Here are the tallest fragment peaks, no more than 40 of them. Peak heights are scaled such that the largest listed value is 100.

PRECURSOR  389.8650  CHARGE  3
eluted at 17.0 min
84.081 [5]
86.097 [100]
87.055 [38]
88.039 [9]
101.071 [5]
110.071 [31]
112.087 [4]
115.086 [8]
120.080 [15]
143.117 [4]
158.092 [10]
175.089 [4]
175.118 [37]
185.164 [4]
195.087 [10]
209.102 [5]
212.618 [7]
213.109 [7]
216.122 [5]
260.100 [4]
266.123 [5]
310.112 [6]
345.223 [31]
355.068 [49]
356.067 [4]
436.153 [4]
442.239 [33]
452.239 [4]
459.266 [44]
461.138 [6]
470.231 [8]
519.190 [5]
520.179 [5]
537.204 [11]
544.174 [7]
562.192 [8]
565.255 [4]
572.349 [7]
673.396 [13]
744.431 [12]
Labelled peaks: imm L/I (86.097), a1 (87.055), imm D (88.039), imm H (110.071), imm R-NH3 (112.087), y1-NH3 (158.092), y1 (175.118), internal GH (195.087), internal HA (209.102), internal GHA (266.123), internal DGH (310.112), y3 (345.223), y4-NH3 (442.239), y4 (459.266), y5 (572.349), y6 (673.396), y7 (744.431)
Rank 1: NDGHATINGLR (near certain, 99%)
Modified residues: none
Precursor mass error: -5.2 ppm
Bonds covered: 6 of 10
Source protein: Outer membrane protein beta-barrel domain-containing protein (NITMOv2_0306, A0A0K2G798)
Species: Nitrospira moscoviensis
Order taken from the database: N1-H4, G9-L10

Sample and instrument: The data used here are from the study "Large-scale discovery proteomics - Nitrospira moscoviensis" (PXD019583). The sample material stems from Nitrospira moscoviensis. Sample conditions: run type: fraction series; strain: M-1; genome: NZ_CP011801.1; material: cells; medium: NOB mineral salts medium with nitrite; setting: membrane bioreactor, steady state; extract: soluble protein fraction, high pH reversed-phase fractionated; fraction: high pH fraction 8. Proteolytic enzyme: trypsin. The instrument used was Q Exactive.